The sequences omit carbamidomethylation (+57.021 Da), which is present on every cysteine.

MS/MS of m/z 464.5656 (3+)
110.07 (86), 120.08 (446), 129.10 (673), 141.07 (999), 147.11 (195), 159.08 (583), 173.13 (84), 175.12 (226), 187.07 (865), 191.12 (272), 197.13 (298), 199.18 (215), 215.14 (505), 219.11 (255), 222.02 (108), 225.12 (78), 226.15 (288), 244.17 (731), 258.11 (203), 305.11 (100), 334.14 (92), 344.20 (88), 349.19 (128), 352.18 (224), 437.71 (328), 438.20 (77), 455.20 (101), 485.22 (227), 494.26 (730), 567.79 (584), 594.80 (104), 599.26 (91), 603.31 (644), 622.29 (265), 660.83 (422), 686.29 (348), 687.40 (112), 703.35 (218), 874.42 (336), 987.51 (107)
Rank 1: ADAFLNQHNHPK
Match probability: 0.99
Modifications: none
Formula: C61H90N20O18
Calculated mass: 1390.6742 Da
Precursor mass error: +0.6 ppm
Bonds covered: 8 of 11
Species: Psylliodes chrysocephalus
Observed mass: 1390.675 Da
Order not shown by the fragments: N6-N9
Fragment annotation: {"imm(H)": 110.07, "imm(F)": 120.08, "y1-H2O": 129.10, "y1": 147.11, "a2": 159.08, "b2": 187.07, "y3(2+)": 191.12, "int(AF)": 219.11, "y2-H2O": 226.15, "y2": 244.17, "b3": 258.11, "int(DAF)": 334.14, "y7(2+)": 437.71, "y8(2+)": 494.26, "y9(2+)": 567.79, "y10-NH3(2+)": 594.80, "y10(2+)": 603.31, "y11(2+)": 660.83, "y7": 874.42, "y8": 987.51}

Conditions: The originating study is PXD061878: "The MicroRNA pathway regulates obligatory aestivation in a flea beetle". Sample from Psylliodes chrysocephalus. Protease: trypsin. The mass spectrometer used was Q Exactive, with HCD as the fragmentation method.